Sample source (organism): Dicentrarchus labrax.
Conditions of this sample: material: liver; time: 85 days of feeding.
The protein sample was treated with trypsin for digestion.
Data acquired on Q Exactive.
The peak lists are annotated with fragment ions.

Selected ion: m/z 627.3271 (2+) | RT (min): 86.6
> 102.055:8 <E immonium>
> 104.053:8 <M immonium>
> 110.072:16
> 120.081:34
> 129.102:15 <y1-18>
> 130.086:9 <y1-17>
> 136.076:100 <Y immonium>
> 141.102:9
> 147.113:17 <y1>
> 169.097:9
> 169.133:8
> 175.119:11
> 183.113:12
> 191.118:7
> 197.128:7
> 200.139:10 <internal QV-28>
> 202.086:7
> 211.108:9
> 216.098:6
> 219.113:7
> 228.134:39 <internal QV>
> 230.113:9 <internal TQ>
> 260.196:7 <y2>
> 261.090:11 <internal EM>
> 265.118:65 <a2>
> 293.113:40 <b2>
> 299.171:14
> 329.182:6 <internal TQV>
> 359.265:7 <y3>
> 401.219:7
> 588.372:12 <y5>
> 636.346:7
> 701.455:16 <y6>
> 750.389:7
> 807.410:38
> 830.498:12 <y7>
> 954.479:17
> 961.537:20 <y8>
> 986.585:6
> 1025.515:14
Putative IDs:
* YEMEITQVIK - 0.99
Precursor mass error: +1.9 ppm
Bond coverage: 7 of 9
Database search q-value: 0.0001
From protein: Complement component c3b, tandem duplicate 1 (LOC127354096, A0A8C4GSL5)
Species: Dicentrarchus labrax
Observed mass: 1252.640 Da
Residues whose order the peaks leave open: Y1-E2, T6-Q7